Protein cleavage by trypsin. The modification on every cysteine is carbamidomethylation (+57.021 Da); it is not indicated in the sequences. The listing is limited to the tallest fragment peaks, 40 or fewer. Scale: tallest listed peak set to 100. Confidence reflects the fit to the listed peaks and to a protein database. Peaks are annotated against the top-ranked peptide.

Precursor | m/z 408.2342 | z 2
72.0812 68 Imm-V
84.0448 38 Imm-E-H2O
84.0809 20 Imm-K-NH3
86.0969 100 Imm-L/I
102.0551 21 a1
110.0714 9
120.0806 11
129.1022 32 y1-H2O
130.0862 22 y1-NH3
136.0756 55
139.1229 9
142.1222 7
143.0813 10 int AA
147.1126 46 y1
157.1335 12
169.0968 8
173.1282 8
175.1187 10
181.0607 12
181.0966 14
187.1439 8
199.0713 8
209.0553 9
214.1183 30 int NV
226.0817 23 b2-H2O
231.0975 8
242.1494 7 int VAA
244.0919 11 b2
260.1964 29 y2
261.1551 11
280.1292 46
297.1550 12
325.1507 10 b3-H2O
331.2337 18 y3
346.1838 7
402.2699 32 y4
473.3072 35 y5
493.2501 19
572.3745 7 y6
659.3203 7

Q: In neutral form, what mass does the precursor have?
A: It comes to 814.454 Da, via (m/z − 1.00728) × 2.

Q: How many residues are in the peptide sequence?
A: 8 residues long.

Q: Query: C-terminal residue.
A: Lysine (K).

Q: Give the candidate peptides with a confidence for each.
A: ENVAAALK [99%]

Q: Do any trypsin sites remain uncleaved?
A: Missed sites: 0.

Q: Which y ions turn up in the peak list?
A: y1, y2, y3, y4, y5 and y6.